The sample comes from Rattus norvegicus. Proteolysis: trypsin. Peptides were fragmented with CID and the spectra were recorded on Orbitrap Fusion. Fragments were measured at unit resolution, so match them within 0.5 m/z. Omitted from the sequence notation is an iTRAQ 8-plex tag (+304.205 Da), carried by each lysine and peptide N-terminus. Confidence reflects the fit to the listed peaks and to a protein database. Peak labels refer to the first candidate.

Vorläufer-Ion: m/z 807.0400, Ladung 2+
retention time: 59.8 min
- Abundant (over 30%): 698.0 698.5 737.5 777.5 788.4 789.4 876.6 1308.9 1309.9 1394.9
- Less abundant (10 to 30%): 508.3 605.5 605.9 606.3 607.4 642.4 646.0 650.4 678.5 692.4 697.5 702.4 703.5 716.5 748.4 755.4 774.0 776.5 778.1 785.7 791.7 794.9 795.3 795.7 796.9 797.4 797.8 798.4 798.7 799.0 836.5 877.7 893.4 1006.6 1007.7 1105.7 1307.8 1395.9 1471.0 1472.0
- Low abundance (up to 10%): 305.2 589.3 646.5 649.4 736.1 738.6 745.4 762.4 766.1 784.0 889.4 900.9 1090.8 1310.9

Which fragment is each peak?
y2: 508.3
y3: 607.4
y5: 777.5
y6: 876.6
b1: 737.5
b2: 836.5
b4: 1006.6
b5: 1105.7
y3-18: 589.3
y4-17: 703.5
b1 isotope: 738.6
y6 isotope: 877.7

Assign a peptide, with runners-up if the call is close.
KVGIVGK
Reliability: 90%